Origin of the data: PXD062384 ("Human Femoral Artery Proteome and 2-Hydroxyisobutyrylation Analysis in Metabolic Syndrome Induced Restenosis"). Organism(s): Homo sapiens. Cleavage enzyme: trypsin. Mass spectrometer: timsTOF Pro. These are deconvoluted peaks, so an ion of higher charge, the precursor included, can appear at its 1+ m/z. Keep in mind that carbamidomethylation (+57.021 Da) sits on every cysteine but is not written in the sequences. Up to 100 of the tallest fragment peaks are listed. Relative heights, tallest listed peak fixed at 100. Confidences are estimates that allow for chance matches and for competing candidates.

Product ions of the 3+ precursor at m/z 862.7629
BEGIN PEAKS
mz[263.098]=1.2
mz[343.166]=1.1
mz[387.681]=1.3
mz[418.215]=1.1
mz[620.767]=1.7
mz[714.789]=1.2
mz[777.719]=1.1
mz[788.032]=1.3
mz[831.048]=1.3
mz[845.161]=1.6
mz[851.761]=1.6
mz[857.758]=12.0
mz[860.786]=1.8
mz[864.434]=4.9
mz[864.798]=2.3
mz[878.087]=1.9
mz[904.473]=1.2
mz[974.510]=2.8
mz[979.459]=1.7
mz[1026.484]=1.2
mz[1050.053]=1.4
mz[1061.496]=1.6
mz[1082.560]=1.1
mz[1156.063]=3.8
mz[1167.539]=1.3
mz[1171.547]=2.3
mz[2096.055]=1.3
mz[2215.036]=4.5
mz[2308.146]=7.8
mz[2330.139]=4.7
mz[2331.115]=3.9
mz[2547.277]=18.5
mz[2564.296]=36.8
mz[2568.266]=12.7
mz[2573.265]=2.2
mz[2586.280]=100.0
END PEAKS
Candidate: QKPDGVFQEDAPVIHQEMIGGLR with a sodium ion in place of a proton (+21.982 Da); the site is not settled, probability 0.40
Neutral mass: 2585.267 Da
Fragment matches:
2586.280	parent
2330.139	y21
2215.036	y20-H2O
2096.055	y19